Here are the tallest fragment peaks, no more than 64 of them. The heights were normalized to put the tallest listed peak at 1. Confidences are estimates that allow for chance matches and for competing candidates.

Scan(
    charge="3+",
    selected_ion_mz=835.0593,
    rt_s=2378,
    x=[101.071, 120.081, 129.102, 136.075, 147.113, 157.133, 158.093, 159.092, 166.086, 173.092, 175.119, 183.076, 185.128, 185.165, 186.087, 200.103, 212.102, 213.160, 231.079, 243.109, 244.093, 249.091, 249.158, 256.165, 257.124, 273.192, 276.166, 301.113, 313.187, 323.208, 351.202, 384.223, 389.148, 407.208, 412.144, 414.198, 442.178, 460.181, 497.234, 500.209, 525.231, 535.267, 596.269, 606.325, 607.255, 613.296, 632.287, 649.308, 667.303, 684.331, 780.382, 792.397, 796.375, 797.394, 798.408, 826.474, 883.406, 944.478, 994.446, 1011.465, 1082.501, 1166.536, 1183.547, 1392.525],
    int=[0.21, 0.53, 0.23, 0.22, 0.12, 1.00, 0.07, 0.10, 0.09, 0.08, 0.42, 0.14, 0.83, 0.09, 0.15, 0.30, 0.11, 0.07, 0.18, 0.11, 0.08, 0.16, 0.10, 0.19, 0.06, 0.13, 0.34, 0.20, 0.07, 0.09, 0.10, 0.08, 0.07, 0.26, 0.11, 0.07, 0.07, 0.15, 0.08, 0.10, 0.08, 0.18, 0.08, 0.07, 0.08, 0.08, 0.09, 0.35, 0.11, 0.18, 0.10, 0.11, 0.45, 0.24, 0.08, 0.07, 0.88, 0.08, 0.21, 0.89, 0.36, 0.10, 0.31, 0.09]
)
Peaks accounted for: 175.119 y1+; 276.166 y2+; 407.208 y3+; 535.267 y4+; 649.308 y5+; 796.375 y6+; 883.406 y7+; 1011.465 y8+; 1082.501 y9+; 1183.547 y10+; 185.128 b2+; 256.165 b3+; 384.223 b4+; 684.331 b7+; 944.478 b9+; 158.093 y1-NH3+; 632.287 y5-NH3+; 994.446 y8-NH3+; 497.234 y8-H2O++; 667.303 b7-NH3+; 780.382 b8-NH3+; 157.133 a2+; 173.092 internal-TA; 186.087 internal-QG; 200.103 internal-AQ; 231.079 internal-TM(+15.99)-H2O; 243.109 internal-NQ; 244.093 internal-NE; 249.091 internal-TM(+15.99); 257.124 internal-AQG; 301.113 internal-GNE; 313.187 internal-IAQ; 414.198 internal-GNEL; 101.071 imm(Q); 120.081 imm(F)
First choice: AIAQGNELFAGTM(+15.99)TAQSFNQMTR (confidence 0.99)
Modified residues: oxidation on M13
Calculated mass: 2502.1631 Da
Error: -2.8 ppm
Share of listed intensity explained: 75%
Backbone bonds with an ion: 15 of 22
Protein match: Ubiquitin-like domain-containing protein (PCOR1329_LOCUS1425, A0ABN9PCL8)
Position in protein: 224-246

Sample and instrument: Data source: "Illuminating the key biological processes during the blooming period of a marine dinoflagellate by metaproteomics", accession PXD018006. Sample organism: Prorocentrum donghaiense. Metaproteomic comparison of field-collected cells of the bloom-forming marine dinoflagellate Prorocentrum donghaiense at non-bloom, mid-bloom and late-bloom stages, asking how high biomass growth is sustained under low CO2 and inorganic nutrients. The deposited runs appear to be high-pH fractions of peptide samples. The sample: material: cells (field phytoplankton); setting: coastal sea, dinoflagellate bloom area; extract: tryptic peptides, high-pH reversed-phase fraction. Proteins were subjected to digestion with trypsin. Spectra were acquired by HCD fragmentation; the instrument was Q Exactive HF.